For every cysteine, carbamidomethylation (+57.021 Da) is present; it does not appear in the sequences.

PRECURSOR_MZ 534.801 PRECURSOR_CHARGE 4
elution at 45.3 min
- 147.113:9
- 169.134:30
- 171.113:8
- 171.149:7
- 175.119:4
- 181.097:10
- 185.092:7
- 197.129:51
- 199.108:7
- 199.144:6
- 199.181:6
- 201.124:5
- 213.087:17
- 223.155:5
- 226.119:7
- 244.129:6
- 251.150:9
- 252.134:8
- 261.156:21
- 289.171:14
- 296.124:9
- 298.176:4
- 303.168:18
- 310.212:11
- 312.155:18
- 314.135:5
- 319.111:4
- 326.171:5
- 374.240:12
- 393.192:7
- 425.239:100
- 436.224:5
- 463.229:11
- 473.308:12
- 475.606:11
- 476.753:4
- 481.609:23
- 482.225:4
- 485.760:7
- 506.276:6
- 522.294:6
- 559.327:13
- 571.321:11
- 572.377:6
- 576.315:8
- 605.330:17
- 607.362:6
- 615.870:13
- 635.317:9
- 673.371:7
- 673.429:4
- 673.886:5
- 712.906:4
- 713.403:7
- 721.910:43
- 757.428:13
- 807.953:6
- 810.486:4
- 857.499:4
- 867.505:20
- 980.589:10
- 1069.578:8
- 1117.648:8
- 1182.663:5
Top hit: (+26)-LGLDPTAPDIHIGHTVVLNK (confidence 85%)
Protein: Tyrosine--tRNA ligase (tyrS, Q0KED1)
Location: 56-75
Taxon: Cupriavidus necator
Neutral mass: 2135.175 Da
Assigned peaks: [(147.11, "y1"), (261.16, "y2"), (374.24, "y3"), (473.31, "y4"), (572.38, "y5"), (673.43, "y6"), (810.49, "y7"), (867.51, "y8"), (980.59, "y9"), (1117.65, "y10"), (559.33, "y10²⁺"), (615.87, "y11²⁺"), (721.91, "y13²⁺"), (481.61, "y13³⁺"), (757.43, "y14²⁺"), (807.95, "y15²⁺"), (571.32, "y16³⁺"), (197.13, "b2"), (310.21, "b3"), (425.24, "b4"), (522.29, "b5"), (244.13, "y2-NH3"), (607.36, "y11-NH3²⁺"), (712.91, "y13-H2O²⁺"), (713.40, "y13-NH3²⁺"), (605.33, "b6-H2O"), (169.13, "a2"), (171.11, "GL internal"), (171.15, "VV-CO internal"), (181.10, "PT-H2O internal"), (185.09, "DP-CO internal"), (199.11, "PT internal"), (199.14, "VV internal"), (201.12, "TV internal"), (213.09, "DP internal"), (223.16, "IH-CO internal"), (251.15, "IH internal"), (296.12, "DPT-H2O internal"), (314.14, "DPT internal"), (326.17, "LDP internal"), (463.23, "PDIH internal"), (482.23, "PTAPD internal"), (576.32, "PDIHI internal")]

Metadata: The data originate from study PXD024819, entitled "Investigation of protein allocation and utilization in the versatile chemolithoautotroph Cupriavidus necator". The origin of the sample is Cupriavidus necator H16. Peptides were generated by digestion with trypsin. Recorded with HCD fragmentation (instrument: Q Exactive HF).